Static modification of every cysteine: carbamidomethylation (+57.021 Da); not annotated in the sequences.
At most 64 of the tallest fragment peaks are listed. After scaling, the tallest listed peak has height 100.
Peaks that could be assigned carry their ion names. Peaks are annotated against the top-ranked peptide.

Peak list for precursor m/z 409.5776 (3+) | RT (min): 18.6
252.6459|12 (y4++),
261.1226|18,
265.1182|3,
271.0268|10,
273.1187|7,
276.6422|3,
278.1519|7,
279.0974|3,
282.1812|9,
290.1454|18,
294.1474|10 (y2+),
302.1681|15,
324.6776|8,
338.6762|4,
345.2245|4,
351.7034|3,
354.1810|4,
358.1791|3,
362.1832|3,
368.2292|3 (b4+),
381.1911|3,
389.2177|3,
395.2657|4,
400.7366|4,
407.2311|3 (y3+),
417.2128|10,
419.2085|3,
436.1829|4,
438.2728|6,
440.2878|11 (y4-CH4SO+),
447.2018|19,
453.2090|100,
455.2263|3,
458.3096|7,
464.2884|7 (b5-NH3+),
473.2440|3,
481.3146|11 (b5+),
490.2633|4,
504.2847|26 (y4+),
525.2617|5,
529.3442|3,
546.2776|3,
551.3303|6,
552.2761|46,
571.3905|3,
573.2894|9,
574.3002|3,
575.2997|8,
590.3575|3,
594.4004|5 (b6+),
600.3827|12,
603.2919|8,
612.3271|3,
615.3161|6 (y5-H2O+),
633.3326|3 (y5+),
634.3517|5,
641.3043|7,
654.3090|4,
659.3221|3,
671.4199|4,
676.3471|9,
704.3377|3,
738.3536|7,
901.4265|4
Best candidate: AKPALLEPIM[Oxidation]K [99%]
Molecular formula: C56H99N13O15S; Monoisotopic mass: 1225.7104 Da; Precursor mass error: +0.4 ppm; Intensity explained: 18%; Bonds covered: 6 of 10; Measured neutral mass: 1225.711 Da; Order taken from the database: A1-A4, M10-K11
Likely interfering peptide: TKPYWVYDR, 3+, precursor 409.88. Ions: 290.1454 = y2+ | 453.2090 = y3+ | 490.2633 = b4+ | 552.2761 = y4+ | 676.3471 = b5+ | 738.3536 = y5+

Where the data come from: The proteins were cleaved with trypsin. The instrument in this experiment was Orbitrap Exploris 480; ions were fragmented by HCD.